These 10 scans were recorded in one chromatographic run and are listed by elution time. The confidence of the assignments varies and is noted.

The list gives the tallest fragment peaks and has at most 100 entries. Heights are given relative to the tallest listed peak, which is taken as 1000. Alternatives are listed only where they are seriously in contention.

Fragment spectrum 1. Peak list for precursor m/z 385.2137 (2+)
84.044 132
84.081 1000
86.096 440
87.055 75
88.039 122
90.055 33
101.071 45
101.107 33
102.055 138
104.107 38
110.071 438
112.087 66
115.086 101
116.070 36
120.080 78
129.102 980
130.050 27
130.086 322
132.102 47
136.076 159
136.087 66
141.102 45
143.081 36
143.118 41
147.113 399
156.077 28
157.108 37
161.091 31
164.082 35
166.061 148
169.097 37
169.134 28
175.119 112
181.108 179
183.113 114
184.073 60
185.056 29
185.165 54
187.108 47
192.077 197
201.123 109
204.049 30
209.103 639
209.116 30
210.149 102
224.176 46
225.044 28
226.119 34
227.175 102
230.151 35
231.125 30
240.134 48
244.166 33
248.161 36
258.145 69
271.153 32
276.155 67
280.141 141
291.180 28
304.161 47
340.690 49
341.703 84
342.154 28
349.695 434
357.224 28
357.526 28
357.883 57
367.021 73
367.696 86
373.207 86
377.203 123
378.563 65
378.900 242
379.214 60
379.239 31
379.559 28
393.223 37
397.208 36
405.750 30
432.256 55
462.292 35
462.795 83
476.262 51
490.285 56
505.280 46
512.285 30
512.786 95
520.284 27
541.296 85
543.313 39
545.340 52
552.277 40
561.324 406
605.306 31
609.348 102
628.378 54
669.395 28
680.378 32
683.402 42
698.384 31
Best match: no confident match

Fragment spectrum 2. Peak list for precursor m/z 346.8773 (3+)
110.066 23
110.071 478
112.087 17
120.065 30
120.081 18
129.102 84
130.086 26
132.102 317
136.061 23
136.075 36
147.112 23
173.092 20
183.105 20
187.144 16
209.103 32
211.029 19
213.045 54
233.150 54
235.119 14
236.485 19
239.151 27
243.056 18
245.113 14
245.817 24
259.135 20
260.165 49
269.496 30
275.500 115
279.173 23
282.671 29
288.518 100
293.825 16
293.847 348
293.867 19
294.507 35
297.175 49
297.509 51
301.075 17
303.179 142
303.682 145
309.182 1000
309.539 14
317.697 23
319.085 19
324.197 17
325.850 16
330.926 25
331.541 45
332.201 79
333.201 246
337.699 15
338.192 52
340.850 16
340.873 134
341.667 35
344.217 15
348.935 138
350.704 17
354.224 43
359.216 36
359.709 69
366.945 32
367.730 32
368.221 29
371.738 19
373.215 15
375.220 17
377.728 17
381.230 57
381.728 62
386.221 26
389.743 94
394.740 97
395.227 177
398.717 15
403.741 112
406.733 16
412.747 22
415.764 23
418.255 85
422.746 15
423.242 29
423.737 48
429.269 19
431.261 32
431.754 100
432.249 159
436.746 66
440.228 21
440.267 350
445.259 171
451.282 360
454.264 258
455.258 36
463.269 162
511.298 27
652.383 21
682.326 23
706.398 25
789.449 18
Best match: HARLRTATL
Confidence: good
Mods: none | Precursor mass error: +0.6 ppm | Share of listed intensity explained: 44% | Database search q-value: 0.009
Fragment assignments: Imm-H = 110.071 | Imm-R-NH3 = 112.087 | y1 = 132.102 | internal TA = 173.092 | b3²⁺ = 183.105 | b2 = 209.103 | y2 = 233.150 | b5-NH3²⁺ = 309.182 | b5²⁺ = 317.697 | prec-H2O³⁺ = 340.873 | b6-H2O²⁺ = 359.216 | b6-NH3²⁺ = 359.709 | b6²⁺ = 368.221 | b7-NH3²⁺ = 395.227 | b7²⁺ = 403.741 | y7²⁺ = 415.764 | b8-H2O²⁺ = 445.259 | y8²⁺ = 451.282 | b8²⁺ = 454.264 | b7-NH3 = 789.449

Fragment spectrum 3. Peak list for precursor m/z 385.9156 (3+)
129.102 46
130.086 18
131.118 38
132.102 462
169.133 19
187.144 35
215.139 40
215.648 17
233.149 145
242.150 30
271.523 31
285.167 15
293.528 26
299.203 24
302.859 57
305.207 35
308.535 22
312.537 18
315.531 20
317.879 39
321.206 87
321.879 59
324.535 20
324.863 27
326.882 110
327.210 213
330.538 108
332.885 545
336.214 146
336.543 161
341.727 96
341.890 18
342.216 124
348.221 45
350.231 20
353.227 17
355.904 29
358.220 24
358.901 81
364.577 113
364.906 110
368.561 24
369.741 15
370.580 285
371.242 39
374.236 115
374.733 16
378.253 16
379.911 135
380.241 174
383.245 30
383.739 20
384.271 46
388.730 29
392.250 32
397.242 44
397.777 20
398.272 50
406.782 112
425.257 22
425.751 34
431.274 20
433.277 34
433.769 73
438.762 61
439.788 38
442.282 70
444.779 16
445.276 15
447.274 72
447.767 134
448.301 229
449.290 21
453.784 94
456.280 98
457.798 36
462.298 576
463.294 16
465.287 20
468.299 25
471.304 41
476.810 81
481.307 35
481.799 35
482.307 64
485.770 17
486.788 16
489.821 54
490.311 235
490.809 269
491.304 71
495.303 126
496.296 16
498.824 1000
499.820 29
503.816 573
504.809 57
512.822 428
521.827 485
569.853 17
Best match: LQRKRLQTL
Confidence: good
Mods: none | Precursor mass error: +0.2 ppm | Share of listed intensity explained: 35% | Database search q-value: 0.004
Fragment assignments: y1 = 132.102 | y2-H2O = 215.139 | y2 = 233.149 | b2 = 242.150 | b5²⁺ = 341.727 | y8³⁺ = 348.221 | prec-H2O³⁺ = 379.911 | prec-NH3³⁺ = 380.241 | b6²⁺ = 398.272 | b7-NH3²⁺ = 453.784 | y4-H2O = 456.280 | y7²⁺ = 457.798 | b7²⁺ = 462.298 | b8-H2O²⁺ = 503.816 | b8²⁺ = 512.822 | y8²⁺ = 521.827

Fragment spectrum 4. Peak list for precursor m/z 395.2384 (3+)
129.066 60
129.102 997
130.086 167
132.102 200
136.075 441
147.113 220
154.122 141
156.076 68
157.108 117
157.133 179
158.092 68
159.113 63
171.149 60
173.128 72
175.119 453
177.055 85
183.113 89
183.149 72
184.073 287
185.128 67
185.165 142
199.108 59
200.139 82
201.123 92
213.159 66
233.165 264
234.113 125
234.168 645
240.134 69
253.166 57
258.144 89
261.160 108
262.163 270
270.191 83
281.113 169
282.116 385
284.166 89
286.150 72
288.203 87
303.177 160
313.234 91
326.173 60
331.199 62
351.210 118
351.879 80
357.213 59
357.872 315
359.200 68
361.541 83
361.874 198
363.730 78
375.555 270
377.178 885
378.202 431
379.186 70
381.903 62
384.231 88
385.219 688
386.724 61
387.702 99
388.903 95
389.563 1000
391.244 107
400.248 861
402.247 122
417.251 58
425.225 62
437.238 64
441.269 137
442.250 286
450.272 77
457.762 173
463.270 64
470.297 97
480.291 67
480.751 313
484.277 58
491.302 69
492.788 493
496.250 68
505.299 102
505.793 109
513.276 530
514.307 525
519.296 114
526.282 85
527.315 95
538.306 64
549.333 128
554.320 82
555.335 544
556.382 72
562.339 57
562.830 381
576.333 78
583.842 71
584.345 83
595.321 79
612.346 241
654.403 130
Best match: RLDQVIRQR
Confidence: firm
Mods: none | Precursor mass error: -1.0 ppm | Share of listed intensity explained: 35% | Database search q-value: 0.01
Fragment assignments: y1-H2O = 157.108 | y1-NH3 = 158.092 | y1 = 175.119 | b2-NH3 = 253.166 | b2 = 270.191 | y2-NH3 = 286.150 | y2 = 303.177 | b3 = 385.219 | prec-NH3³⁺ = 389.563 | y6²⁺ = 400.248 | b7²⁺ = 441.269 | y3-NH3 = 442.250 | y7²⁺ = 457.762 | b4-NH3 = 496.250 | b8²⁺ = 505.299 | y8-NH3²⁺ = 505.793 | b4 = 513.276 | y8²⁺ = 514.307 | y4-NH3 = 555.335 | b5-NH3 = 595.321 | b5 = 612.346 | y5-NH3 = 654.403

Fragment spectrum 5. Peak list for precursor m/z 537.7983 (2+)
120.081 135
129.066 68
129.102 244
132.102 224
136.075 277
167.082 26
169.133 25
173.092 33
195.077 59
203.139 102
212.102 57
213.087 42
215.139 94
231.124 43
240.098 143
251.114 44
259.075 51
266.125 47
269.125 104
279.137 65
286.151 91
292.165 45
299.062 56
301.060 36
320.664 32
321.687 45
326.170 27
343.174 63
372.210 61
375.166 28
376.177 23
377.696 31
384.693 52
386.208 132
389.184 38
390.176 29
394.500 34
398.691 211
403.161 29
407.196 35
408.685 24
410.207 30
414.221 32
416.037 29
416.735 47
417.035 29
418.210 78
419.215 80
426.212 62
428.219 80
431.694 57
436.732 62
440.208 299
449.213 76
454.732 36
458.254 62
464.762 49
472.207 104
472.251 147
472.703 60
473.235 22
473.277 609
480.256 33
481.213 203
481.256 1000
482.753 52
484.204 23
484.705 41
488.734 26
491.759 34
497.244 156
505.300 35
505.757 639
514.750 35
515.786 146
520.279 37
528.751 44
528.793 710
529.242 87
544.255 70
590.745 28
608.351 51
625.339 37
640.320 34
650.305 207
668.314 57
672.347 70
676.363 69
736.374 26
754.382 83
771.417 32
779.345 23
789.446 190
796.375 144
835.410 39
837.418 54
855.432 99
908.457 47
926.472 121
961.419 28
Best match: ERLSRETAL
Confidence: firm
Mods: none | Precursor mass error: -0.8 ppm | Share of listed intensity explained: 31% | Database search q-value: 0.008
Fragment assignments: y1 = 132.102 | y2 = 203.139 | b2-NH3 = 269.125 | b2 = 286.151 | b5²⁺ = 321.687 | b6-NH3²⁺ = 377.696 | b6²⁺ = 386.208 | b7-NH3²⁺ = 428.219 | b7²⁺ = 436.732 | y8-NH3²⁺ = 464.762 | b8²⁺ = 472.251 | y8²⁺ = 473.277 | prec-H2O²⁺ = 528.793 | b5-NH3 = 625.339 | y6 = 676.363 | b6-NH3 = 754.382 | b6 = 771.417 | y7 = 789.446 | b7-NH3 = 855.432 | b8-NH3 = 926.472

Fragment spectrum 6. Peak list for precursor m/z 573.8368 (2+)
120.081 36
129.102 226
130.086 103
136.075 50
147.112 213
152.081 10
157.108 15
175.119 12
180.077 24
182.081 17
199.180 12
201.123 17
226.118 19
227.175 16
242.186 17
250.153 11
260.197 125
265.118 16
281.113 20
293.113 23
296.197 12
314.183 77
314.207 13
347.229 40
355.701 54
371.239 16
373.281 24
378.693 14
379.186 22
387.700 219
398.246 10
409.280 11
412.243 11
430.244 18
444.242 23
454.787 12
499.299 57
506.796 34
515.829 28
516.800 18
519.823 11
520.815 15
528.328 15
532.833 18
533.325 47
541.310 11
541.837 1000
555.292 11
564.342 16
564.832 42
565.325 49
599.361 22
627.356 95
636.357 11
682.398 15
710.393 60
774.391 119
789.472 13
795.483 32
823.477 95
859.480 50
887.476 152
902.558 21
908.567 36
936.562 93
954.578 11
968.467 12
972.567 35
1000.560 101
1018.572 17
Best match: RTLQQM(ox)LLK
Confidence: good
Mods: oxidation on M6 | Precursor mass error: -0.0 ppm | Share of listed intensity explained: 78% | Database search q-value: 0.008
Fragment assignments: y1-H2O = 129.102 | y1-NH3 = 130.086 | y1 = 147.112 | y2-H2O = 242.186 | b4²⁺ = 250.153 | y2 = 260.197 | b5²⁺ = 314.183 | b3 = 371.239 | y3 = 373.281 | b6-H2O²⁺ = 378.693 | b6-NH3²⁺ = 379.186 | b6²⁺ = 387.700 | b7²⁺ = 444.242 | b4 = 499.299 | prec-CH4SO²⁺ = 541.837 | prec-H2O²⁺ = 564.832 | prec-NH3²⁺ = 565.325 | a5 = 599.361 | b5 = 627.356 | b6-CH4SO = 710.393 | b6 = 774.391 | b7-CH4SO = 823.477 | a7 = 859.480 | b7 = 887.476 | b8-CH4SO = 936.562 | a8 = 972.567 | b8 = 1000.560

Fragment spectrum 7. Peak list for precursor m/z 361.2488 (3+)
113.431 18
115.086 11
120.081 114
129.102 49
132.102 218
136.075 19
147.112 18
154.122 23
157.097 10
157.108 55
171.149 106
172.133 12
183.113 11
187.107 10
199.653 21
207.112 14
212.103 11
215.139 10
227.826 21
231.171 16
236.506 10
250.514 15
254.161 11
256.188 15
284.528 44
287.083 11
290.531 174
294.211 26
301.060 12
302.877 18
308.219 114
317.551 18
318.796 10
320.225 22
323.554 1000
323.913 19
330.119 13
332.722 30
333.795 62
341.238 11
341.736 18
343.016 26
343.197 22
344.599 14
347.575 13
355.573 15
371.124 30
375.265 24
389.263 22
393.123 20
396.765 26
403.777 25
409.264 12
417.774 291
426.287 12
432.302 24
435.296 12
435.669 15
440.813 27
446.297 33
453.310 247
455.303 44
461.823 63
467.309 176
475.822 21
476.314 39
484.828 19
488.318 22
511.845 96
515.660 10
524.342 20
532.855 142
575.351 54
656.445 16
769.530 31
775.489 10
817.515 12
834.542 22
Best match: RRLVRIGVL
Confidence: good
Mods: none | Precursor mass error: +0.2 ppm | Share of listed intensity explained: 23% | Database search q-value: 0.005
Fragment assignments: y1 = 132.102 | b2²⁺ = 157.108 | y2 = 231.171 | b5-NH3²⁺ = 332.722 | b5²⁺ = 341.238 | prec-NH3³⁺ = 355.573 | b6-NH3²⁺ = 389.263 | b3-NH3 = 409.264 | b7-NH3²⁺ = 417.774 | b8-NH3²⁺ = 467.309 | b8²⁺ = 475.822 | y6 = 656.445 | y7 = 769.530 | b7-NH3 = 834.542

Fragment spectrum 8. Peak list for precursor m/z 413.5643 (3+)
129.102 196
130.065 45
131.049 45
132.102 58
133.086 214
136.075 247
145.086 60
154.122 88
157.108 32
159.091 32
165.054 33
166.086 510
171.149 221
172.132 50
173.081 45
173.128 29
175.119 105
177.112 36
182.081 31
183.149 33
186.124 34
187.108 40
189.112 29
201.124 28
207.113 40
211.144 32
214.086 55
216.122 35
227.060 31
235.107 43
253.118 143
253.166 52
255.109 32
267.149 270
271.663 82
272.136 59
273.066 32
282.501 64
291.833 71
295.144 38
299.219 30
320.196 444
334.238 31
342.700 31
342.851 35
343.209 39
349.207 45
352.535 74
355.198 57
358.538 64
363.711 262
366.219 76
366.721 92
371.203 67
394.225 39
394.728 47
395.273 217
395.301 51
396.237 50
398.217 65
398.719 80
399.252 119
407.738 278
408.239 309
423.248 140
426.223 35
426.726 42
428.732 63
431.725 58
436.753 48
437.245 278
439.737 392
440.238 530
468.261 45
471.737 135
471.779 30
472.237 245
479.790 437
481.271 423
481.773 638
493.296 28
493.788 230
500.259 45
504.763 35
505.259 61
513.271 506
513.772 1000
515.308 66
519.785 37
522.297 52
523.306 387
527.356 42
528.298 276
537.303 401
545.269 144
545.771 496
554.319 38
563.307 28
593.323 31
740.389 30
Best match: IRYHRFISF
Confidence: good
Mods: none | Precursor mass error: -0.8 ppm | Share of listed intensity explained: 23% | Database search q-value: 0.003
Fragment assignments: Imm-Y = 136.075 | y1 = 166.086 | y2-H2O = 235.107 | y2 = 253.118 | b2-NH3 = 253.166 | b5-NH3²⁺ = 355.198 | b5²⁺ = 363.711 | b6-NH3²⁺ = 428.732 | b6²⁺ = 437.245 | b7²⁺ = 493.788 | y4 = 513.271 | b8-H2O²⁺ = 528.298 | b8²⁺ = 537.303 | internal HRFI = 554.319 | y8²⁺ = 563.307

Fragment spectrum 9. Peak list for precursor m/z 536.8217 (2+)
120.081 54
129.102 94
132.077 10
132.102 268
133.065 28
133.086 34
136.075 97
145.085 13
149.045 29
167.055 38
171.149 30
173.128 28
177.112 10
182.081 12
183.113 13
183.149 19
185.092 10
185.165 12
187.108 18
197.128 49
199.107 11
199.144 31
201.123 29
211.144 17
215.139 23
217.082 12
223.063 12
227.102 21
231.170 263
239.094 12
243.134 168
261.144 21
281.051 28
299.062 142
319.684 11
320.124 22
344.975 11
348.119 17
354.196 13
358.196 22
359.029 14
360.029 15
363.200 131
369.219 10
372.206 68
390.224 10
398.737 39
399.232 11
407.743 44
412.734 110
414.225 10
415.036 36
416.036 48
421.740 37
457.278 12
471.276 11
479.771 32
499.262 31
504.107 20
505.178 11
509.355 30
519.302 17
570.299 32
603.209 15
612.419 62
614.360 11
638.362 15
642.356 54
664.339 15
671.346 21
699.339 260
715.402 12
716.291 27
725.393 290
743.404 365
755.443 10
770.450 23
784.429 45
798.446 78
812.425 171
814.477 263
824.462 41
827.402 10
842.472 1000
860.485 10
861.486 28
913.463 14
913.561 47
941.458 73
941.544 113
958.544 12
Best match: SPRTSLTVVL
Confidence: good
Mods: none | Precursor mass error: +0.0 ppm | Share of listed intensity explained: 58% | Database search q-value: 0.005
Fragment assignments: y1 = 132.102 | internal VV-CO = 171.149 | internal SL-CO = 173.128 | internal SL-H2O = 183.113 | b2 = 185.092 | internal LT-H2O = 197.128 | internal VV = 199.144 | internal SL = 201.123 | internal LT = 215.139 | y2 = 231.170 | b7-H2O²⁺ = 363.200 | b7²⁺ = 372.206 | b8-H2O²⁺ = 412.734 | b8²⁺ = 421.740 | b9²⁺ = 471.276 | a6 = 614.360 | b6 = 642.356 | b7-H2O = 725.393 | b7 = 743.404 | a8 = 814.477 | b8-H2O = 824.462 | b8 = 842.472 | b9 = 941.544

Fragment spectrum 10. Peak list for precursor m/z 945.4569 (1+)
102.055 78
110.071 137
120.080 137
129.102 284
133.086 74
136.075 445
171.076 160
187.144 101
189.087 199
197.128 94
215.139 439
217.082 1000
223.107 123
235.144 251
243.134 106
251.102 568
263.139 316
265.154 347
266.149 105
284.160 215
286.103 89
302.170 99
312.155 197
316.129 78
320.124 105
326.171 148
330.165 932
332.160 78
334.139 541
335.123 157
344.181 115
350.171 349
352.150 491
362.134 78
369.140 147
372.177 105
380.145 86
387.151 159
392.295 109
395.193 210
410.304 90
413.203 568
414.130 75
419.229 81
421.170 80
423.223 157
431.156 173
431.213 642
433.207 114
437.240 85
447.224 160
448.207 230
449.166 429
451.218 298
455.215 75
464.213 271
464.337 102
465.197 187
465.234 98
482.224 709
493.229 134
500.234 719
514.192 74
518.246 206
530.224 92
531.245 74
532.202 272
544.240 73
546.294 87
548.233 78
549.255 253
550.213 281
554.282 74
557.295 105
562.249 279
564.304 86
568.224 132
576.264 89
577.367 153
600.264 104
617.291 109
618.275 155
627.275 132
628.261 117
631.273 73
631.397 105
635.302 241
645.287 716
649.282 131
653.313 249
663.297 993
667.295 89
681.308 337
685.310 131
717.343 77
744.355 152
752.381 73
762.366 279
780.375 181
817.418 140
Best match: SELTSYVF
Confidence: good
Mods: none | Precursor mass error: +0.5 ppm | Share of listed intensity explained: 44% | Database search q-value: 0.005
Fragment assignments: Imm-E = 102.055 | Imm-F = 120.080 | Imm-Y = 136.075 | a2 = 189.087 | b2 = 217.082 | y2 = 265.154 | a3 = 302.170 | internal ELT-H2O = 326.171 | b3 = 330.165 | internal SYV-H2O = 332.160 | internal TSY-H2O = 334.139 | internal ELT = 344.181 | internal SYV = 350.171 | internal TSY = 352.150 | b4-H2O = 413.203 | b4 = 431.213 | internal TSYV = 451.218 | internal LTSY = 465.234 | b5-H2O = 500.234 | b5 = 518.246 | a6 = 653.313 | b6-H2O = 663.297 | b6 = 681.308 | a7 = 752.381 | b7-H2O = 762.366 | b7 = 780.375

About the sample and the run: The sample was prepared from Homo sapiens. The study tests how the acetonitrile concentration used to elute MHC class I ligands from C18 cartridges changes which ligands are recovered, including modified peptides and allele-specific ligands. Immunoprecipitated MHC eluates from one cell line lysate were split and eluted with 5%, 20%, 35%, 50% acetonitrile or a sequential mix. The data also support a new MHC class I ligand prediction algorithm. Recorded for this sample: strain: LP-1; material: cell line MHC class I immunopeptides; extract: 50% acetonitrile C18 elution. The peptides under study were measured in the absence of a protease digestion step. The peptide ions were fragmented by HCD; the mass spectrometer was Q Exactive.